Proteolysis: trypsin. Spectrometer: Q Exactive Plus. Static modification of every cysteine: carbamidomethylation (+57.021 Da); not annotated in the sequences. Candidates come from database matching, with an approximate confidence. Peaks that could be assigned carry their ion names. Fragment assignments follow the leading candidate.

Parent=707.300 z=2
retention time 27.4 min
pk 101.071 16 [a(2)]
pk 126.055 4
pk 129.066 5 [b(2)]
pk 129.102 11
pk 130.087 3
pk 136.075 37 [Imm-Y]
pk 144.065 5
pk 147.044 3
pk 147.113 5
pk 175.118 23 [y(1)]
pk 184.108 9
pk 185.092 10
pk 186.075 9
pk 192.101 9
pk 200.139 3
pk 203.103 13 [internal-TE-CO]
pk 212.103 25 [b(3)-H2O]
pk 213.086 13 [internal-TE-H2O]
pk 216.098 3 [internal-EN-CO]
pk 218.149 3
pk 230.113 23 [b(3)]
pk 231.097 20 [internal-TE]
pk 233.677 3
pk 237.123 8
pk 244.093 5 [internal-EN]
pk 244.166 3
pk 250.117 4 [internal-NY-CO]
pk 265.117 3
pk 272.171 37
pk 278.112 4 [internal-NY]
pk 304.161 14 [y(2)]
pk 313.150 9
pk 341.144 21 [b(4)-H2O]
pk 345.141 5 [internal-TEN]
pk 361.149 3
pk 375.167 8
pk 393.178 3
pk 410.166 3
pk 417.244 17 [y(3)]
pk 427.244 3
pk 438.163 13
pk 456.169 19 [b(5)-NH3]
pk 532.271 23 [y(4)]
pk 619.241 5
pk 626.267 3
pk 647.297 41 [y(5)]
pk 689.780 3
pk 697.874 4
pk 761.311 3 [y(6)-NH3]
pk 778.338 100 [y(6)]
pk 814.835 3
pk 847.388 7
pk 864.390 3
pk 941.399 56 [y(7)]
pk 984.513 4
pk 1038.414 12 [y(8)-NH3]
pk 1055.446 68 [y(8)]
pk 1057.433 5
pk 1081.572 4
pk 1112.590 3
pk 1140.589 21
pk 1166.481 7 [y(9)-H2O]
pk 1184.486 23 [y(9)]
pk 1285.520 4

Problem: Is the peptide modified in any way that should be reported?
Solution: Negative.

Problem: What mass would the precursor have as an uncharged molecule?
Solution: With 1.00728 as the proton mass, (m/z − 1.00728) × 2 = 1412.585 Da.

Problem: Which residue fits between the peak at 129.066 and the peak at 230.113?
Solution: The gap is 101.047, which matches threonine (T), residue mass 101.048.

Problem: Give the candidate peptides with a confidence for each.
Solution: GATENYMDDIER
How sure: 99%

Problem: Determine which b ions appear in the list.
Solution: b2 and b3.